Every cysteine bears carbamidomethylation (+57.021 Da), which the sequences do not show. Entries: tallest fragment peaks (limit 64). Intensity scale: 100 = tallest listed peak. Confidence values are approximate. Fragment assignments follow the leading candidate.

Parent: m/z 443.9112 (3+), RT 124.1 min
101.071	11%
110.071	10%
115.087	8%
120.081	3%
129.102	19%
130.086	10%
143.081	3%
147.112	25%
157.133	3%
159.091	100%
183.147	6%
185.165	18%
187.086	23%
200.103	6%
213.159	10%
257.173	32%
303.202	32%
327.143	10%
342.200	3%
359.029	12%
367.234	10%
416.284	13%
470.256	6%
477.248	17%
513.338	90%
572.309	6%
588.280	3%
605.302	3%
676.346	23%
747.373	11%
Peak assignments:
y1 147.112
y4 477.248
y5 605.302
y6 676.346
y7 747.373
b2 213.159
b3 342.200
b4 470.256
y1-H2O 129.102
y1-NH3 130.086
y5-NH3 588.280
a2 185.165
imm(Q) 101.071
Interpretation: VLEQIAAQMQAK
Reliability: near certain
Other candidates: none
Backbone bonds with an ion: 8 of 11
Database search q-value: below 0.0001
Species: Pseudomonas putida
Order not shown by the fragments: V1-L2, M9-A11

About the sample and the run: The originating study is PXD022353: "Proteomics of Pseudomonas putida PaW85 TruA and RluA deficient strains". Sample: Pseudomonas putida KT2440. Experimental condition: strain: PaW85 (KT2440 isogenic); material: whole cells; genotype: wild type; medium: M9 glucose + casamino acids; time: mid-log phase. Proteolysis: trypsin. Run on LTQ Orbitrap XL.